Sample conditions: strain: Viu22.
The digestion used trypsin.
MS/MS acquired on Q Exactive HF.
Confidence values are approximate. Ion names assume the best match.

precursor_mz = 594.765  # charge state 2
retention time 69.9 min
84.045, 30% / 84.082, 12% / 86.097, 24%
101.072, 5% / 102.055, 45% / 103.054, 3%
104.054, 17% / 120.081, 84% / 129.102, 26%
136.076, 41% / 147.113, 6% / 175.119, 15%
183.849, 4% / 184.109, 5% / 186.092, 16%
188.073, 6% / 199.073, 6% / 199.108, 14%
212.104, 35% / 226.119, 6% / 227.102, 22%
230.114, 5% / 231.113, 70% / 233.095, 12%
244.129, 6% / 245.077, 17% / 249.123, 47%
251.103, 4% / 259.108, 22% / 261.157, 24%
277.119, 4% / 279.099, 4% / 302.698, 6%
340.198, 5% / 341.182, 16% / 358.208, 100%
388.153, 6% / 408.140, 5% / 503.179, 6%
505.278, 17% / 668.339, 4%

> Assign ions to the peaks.
E-18 immonium (84.05); K-17 immonium (84.08); a1 (102.06); F immonium (120.08); y1-18 (129.10); Y immonium (136.08); y1 (147.11); internal-PN-28 (184.11); internal-PN (212.10); y2-17 (244.13); internal-ED (245.08); a2 (249.12); internal-DY-28 (251.10); b2-18 (259.11); y2 (261.16); b2 (277.12); internal-DY (279.10); y3-18 (340.20); y3-17 (341.18); y3 (358.21); b3-18 (388.15); internal-EDY (408.14); b4-18 (503.18); y4 (505.28); y5 (668.34)

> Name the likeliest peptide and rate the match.
EFEDYFPNK (confident)

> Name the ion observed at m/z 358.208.
Ion: y3. m/z: 358.208. Corresponds to the last 3 residues (PNK), charge 1+.

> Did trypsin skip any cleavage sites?
Zero.